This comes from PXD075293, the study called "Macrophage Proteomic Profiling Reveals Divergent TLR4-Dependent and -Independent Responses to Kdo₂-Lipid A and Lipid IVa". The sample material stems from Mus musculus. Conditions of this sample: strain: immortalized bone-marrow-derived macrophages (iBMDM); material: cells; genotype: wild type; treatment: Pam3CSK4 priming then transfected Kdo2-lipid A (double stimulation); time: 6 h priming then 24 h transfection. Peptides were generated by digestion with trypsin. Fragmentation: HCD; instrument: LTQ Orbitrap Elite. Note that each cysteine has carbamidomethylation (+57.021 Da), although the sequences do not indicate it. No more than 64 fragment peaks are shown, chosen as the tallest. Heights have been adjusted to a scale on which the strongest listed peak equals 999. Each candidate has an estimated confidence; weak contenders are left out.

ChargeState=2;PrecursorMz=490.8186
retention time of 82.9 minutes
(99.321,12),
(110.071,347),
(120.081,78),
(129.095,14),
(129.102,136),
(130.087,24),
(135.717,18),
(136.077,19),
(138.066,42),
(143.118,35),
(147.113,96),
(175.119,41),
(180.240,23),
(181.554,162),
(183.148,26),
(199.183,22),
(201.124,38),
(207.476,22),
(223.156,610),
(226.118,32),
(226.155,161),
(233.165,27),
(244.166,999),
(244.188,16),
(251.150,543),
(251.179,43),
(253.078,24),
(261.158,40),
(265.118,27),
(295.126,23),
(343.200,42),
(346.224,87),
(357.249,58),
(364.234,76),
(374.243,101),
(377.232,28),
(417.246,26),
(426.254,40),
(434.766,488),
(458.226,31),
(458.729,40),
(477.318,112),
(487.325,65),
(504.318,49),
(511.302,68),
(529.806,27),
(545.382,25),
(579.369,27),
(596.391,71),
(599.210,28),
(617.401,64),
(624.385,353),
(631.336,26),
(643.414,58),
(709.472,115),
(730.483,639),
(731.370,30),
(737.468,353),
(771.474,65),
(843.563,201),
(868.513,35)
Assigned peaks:
- y(1) +K, 147.113
- y(2) +P, 244.166
- y(4) +LF, 504.318
- y(5) +I, 617.401
- y(6) +I, 730.483
- y(7) +L, 843.563
- b(2) +HL, 251.150
- b(3) +I, 364.234
- b(4) +I, 477.318
- b(6) +LF, 737.468
- y(1)-H2O, 129.102
- y(1)-NH3, 130.087
- y(2)-H2O, 226.155
- b(3)-H2O, 346.224
- a(2), 223.156
- a(6), 709.472
- int LF-CO, 233.165
- int LF, 261.158
- int ILF, 374.243
- int IILF, 487.325
- imm(H), 110.071
- imm(F), 120.081
Matches:
- HLIILFPK	70%
Observed mass: 979.623 Da